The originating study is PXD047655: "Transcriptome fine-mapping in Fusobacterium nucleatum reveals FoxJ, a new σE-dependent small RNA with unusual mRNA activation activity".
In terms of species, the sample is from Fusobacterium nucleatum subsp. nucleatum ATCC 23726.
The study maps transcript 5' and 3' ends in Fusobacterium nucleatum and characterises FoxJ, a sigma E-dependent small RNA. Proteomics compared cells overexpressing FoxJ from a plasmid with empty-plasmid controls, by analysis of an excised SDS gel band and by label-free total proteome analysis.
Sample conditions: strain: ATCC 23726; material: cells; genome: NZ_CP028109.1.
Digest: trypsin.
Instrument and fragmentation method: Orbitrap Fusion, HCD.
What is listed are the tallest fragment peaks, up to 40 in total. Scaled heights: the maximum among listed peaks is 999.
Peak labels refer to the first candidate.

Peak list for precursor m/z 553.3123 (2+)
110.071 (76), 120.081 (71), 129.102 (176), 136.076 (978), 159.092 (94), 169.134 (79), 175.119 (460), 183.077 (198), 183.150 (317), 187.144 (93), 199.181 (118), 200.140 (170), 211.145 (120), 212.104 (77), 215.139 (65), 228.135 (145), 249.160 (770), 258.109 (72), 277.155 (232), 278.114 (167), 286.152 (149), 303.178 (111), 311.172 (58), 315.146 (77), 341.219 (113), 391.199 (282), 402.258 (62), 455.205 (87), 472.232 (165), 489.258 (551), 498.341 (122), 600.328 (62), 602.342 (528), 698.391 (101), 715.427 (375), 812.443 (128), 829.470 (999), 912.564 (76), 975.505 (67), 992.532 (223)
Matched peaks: y1+ = 175.119, y2+ = 303.178, y3+ = 489.258, y4+ = 602.342, y5+ = 715.427, y6+ = 829.470, y7+ = 992.532, b2+ = 277.155, b3+ = 391.199, y2-NH3+ = 286.152, y3-NH3+ = 472.232, y6-NH3+ = 812.443, y7-NH3+ = 975.505, a2+ = 249.160, int. NL-CO = 200.140, int. NL = 228.135, int. YN = 278.114, int. WQ = 315.146, int. NLI = 341.219, imm Y = 136.076, imm W = 159.092
Possible identities:
- LYNLIWQR 99%
Mods: none | Explained intensity: 77% | Bonds covered: 7 of 7 | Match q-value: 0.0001 | Protein match: DNA topoisomerase 1 (topA, D5RCN1) | Neutral mass: 1104.610 Da